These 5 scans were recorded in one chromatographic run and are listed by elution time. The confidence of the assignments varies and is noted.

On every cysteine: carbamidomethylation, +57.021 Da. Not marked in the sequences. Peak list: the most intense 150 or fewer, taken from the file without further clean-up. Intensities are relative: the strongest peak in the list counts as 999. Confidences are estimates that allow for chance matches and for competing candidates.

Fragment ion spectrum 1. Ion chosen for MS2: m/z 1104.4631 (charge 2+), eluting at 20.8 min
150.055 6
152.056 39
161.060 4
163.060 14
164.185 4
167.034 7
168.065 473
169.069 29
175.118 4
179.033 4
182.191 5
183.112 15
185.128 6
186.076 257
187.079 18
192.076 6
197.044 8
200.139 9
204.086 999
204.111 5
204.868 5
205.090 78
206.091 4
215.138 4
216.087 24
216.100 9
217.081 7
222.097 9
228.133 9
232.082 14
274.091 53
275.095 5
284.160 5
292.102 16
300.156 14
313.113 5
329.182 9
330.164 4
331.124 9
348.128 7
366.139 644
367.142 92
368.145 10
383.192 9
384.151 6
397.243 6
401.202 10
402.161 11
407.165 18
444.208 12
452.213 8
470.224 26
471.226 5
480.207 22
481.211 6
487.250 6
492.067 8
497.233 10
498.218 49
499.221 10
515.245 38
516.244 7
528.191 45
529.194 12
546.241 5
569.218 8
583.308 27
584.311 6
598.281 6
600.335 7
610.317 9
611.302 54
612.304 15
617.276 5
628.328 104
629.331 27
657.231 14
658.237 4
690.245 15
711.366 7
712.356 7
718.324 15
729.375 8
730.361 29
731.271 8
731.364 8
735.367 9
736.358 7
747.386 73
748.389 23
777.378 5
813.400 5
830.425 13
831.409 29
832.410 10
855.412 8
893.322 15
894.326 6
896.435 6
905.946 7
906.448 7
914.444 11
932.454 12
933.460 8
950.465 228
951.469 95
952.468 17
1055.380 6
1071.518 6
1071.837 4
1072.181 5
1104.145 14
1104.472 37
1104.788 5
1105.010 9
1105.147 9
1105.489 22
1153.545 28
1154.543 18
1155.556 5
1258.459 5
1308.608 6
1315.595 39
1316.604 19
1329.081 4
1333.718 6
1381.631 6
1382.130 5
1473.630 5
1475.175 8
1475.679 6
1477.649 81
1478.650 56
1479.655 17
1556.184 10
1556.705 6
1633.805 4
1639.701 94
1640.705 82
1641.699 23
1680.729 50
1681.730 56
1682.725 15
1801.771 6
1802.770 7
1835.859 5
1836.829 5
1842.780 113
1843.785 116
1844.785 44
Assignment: LASENASMK with an N-glycan of about 1257 Da, composition not settled (confidence 90%)
Assigned peaks:
401.202: b4
515.245: b5
497.233: b5-H2O
498.218: b5-NH3
487.250: a5
168.065: HexNAc-2H2O oxonium
186.076: HexNAc-H2O oxonium
204.086: HexNAc oxonium
366.139: HexHexNAc oxonium
528.191: Hex2HexNAc oxonium
950.465: Y0
1153.545: Y1
1680.729: Y4
1842.780: Y5
217.081: SE internal
313.113: SEN-H2O internal
331.124: SEN internal
402.161: ASEN internal
169.069: HexNAc-2H2O oxonium iso1
187.079: HexNAc-H2O oxonium iso1
205.090: HexNAc oxonium iso1
206.091: HexNAc oxonium iso2
367.142: HexHexNAc oxonium iso1
368.145: HexHexNAc oxonium iso2
499.221: b5-NH3 iso1
516.244: b5 iso1
529.194: Hex2HexNAc oxonium iso1
951.469: Y0 iso1
952.468: Y0 iso2
1154.543: Y1 iso1
1155.556: Y1 iso2
1681.730: Y4 iso1
1682.725: Y4 iso2
1843.785: Y5 iso1
1844.785: Y5 iso2

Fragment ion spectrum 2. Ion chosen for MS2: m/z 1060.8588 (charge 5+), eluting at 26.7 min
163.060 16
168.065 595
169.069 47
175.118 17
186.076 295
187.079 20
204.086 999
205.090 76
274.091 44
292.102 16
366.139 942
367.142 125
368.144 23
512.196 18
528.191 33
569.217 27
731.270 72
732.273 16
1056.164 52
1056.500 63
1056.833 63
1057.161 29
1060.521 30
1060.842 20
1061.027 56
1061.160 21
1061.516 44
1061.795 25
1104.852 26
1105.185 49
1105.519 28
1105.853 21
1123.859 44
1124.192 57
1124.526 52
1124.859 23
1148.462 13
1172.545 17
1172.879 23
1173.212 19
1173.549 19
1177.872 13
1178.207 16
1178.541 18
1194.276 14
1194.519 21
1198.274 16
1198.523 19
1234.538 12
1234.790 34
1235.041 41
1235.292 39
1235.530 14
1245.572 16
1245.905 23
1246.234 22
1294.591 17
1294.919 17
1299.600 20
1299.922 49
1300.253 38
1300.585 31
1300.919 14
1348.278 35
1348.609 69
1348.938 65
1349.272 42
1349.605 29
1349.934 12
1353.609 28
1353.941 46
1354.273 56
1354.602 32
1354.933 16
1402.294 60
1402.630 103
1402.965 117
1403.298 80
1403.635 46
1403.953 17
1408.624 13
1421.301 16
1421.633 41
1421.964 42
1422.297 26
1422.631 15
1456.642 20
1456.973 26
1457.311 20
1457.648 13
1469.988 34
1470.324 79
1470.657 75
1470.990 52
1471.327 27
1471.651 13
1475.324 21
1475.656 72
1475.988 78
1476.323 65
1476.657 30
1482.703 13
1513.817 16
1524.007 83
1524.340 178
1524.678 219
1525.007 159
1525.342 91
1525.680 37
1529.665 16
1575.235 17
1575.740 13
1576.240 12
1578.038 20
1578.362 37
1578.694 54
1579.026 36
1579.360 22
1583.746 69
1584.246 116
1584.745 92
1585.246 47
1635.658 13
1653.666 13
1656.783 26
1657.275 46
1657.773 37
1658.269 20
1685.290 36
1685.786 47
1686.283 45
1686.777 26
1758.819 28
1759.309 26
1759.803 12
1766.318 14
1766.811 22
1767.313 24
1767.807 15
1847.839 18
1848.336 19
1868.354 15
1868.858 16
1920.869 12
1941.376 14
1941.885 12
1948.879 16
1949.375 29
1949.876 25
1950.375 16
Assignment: not identified

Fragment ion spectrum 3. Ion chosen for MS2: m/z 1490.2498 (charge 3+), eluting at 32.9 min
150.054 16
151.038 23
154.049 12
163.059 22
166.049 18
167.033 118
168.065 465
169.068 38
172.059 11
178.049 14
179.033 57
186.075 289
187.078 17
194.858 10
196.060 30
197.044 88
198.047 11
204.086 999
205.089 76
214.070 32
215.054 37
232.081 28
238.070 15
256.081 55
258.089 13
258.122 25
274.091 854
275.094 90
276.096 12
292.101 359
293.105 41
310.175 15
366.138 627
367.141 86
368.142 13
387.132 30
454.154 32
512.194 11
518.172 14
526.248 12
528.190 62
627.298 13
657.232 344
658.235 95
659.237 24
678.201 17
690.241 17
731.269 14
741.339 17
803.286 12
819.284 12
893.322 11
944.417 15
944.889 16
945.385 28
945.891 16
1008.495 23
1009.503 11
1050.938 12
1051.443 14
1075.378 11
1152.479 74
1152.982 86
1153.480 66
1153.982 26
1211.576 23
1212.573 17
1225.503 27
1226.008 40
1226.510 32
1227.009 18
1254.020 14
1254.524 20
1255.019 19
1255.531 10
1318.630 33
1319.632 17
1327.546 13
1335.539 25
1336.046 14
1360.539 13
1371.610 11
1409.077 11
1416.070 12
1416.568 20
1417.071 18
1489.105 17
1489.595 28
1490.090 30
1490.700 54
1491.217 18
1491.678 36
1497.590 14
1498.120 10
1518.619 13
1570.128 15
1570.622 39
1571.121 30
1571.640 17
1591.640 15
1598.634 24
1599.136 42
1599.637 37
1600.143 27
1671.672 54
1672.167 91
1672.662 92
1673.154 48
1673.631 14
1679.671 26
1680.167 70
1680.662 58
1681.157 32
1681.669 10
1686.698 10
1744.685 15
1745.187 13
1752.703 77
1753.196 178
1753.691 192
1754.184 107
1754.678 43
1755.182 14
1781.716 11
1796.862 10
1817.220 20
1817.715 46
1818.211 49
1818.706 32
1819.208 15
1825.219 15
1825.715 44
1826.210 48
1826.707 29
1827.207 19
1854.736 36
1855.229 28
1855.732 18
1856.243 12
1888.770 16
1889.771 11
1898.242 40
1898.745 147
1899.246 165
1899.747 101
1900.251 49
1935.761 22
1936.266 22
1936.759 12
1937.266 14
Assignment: AWGTPCEMCPAVNTSEYK with an N-glycan of about 2368 Da, composition not settled (confidence 90%)
Assigned peaks:
310.175: y2
526.248: y4
627.298: y5
741.339: y6
1008.495: y9
258.122: b2
1360.539: b12
1570.622: y13-H2O
1075.378: b9-H2O
168.065: HexNAc-2H2O oxonium
186.075: HexNAc-H2O oxonium
204.086: HexNAc oxonium
274.091: NeuAc-H2O oxonium
292.101: NeuAc oxonium
366.138: HexHexNAc oxonium
512.194: HexHexNAcFuc oxonium
528.190: Hex2HexNAc oxonium
657.232: HexHexNAcNeuAc oxonium
1050.938: Y0 2+
1152.479: Y1 2+
1225.503: Y1+Fuc 2+
1254.020: Y2 2+
1416.070: Y4 2+
258.089: PC internal
387.132: PCE internal
518.172: PCEM internal
678.201: PCEMC internal
169.068: HexNAc-2H2O oxonium iso1
187.078: HexNAc-H2O oxonium iso1
205.089: HexNAc oxonium iso1
275.094: NeuAc-H2O oxonium iso1
276.096: NeuAc-H2O oxonium iso2
293.105: NeuAc oxonium iso1
367.141: HexHexNAc oxonium iso1
368.142: HexHexNAc oxonium iso2
658.235: HexHexNAcNeuAc oxonium iso1
659.237: HexHexNAcNeuAc oxonium iso2
1009.503: y9 iso1
1051.443: Y0 2+ iso1
1152.982: Y1 2+ iso1
1153.480: Y1 2+ iso2
1153.982: Y1 2+ iso3
1226.008: Y1+Fuc 2+ iso1
1226.510: Y1+Fuc 2+ iso2
1227.009: Y1+Fuc 2+ iso3
1254.524: Y2 2+ iso1
1255.019: Y2 2+ iso2
1255.531: Y2 2+ iso3
1416.568: Y4 2+ iso1
1417.071: Y4 2+ iso2

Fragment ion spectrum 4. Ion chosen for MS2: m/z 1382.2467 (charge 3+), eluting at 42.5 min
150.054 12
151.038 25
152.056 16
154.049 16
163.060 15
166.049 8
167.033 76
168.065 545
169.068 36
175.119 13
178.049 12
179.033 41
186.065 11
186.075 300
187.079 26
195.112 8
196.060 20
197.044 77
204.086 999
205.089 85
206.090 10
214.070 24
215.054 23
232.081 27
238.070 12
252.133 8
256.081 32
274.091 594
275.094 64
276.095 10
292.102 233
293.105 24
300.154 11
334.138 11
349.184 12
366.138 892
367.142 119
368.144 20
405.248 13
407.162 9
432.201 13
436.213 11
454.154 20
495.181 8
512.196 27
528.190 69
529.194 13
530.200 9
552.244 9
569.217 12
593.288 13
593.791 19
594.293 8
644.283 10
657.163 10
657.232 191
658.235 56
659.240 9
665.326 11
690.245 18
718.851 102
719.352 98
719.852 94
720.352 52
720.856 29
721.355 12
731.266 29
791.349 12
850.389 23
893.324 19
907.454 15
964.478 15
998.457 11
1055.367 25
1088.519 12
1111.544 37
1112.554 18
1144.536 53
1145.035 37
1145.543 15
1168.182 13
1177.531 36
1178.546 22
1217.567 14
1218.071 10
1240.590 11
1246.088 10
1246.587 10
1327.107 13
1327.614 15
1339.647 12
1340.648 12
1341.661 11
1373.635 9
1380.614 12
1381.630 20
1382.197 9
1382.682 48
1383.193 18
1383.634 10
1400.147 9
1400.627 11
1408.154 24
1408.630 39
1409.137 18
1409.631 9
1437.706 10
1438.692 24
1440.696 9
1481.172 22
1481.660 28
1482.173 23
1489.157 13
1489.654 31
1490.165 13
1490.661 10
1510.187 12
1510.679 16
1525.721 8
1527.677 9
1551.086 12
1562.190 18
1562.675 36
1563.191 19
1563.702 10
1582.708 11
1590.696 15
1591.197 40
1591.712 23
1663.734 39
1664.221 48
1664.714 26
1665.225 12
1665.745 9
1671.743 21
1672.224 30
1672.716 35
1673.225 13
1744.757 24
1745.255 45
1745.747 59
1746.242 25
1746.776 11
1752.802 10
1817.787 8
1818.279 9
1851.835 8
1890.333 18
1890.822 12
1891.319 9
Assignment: LDAFFALEGFPTEPN[Glycan:HexNAc4Hex5Fuc1NeuAc1]SSSR (confidence 90%)
Modified residues: an N-glycan of composition HexNAc4Hex5Fuc1NeuAc1 on N15
Monoisotopic mass: 4143.7200 Da
Precursor mass error: -0.4 ppm
Assigned peaks:
175.119: y1
349.184: y3
436.213: y4
300.154: b3
665.326: b6
907.454: b8
964.478: b9
1111.544: b10
1438.692: b13
168.065: HexNAc-2H2O oxonium
186.075: HexNAc-H2O oxonium
204.086: HexNAc oxonium
274.091: NeuAc-H2O oxonium
292.102: NeuAc oxonium
366.138: HexHexNAc oxonium
512.196: HexHexNAcFuc oxonium
528.190: Hex2HexNAc oxonium
657.232: HexHexNAcNeuAc oxonium
1144.536: Y1 2+
1217.567: Y1+Fuc 2+
1327.107: Y3 2+
1489.157: Y5 2+
334.138: DAF internal
169.068: HexNAc-2H2O oxonium iso1
187.079: HexNAc-H2O oxonium iso1
205.089: HexNAc oxonium iso1
206.090: HexNAc oxonium iso2
275.094: NeuAc-H2O oxonium iso1
276.095: NeuAc-H2O oxonium iso2
293.105: NeuAc oxonium iso1
367.142: HexHexNAc oxonium iso1
368.144: HexHexNAc oxonium iso2
529.194: Hex2HexNAc oxonium iso1
530.200: Hex2HexNAc oxonium iso2
658.235: HexHexNAcNeuAc oxonium iso1
659.240: HexHexNAcNeuAc oxonium iso2
1112.554: b10 iso1
1145.035: Y1 2+ iso1
1145.543: Y1 2+ iso2
1218.071: Y1+Fuc 2+ iso1
1327.614: Y3 2+ iso1
1489.654: Y5 2+ iso1
1490.165: Y5 2+ iso2
1490.661: Y5 2+ iso3

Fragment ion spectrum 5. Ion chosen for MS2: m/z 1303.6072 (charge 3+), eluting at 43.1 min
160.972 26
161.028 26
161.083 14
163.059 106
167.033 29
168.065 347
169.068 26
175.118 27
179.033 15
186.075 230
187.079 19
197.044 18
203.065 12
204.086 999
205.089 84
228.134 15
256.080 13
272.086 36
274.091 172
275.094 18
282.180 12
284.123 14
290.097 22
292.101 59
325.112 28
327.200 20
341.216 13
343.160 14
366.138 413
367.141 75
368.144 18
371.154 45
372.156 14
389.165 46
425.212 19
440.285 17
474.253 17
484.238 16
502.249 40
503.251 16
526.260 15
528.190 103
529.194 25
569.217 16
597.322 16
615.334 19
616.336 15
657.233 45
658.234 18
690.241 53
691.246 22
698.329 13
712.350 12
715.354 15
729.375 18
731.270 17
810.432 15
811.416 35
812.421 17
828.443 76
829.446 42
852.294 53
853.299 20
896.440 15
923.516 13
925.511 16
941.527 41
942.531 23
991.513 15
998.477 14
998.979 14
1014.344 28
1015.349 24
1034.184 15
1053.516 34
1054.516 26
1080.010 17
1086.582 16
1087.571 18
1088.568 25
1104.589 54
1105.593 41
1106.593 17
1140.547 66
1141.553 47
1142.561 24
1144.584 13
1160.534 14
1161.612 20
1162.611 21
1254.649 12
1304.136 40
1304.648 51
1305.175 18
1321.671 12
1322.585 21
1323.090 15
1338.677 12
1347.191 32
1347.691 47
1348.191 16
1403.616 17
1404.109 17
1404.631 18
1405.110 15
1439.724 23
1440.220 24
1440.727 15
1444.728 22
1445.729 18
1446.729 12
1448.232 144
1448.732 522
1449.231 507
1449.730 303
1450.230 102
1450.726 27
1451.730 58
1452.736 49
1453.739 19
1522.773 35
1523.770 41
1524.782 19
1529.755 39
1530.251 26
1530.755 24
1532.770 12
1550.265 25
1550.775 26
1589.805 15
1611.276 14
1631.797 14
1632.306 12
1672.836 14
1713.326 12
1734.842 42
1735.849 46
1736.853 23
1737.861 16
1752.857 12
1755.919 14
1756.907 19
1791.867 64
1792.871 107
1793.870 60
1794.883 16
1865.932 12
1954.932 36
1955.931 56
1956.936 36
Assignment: unidentified

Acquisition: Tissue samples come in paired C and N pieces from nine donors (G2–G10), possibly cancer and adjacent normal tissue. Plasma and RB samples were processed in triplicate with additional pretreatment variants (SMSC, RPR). Proteins digested either in solution (ISD) or by protein aggregation capture (PAC); optional plasma pretreatments coded SMSC and RPR; LC-MS/MS proteomics. Enzyme used for proteolysis: trypsin. The data were collected using HCD fragmentation.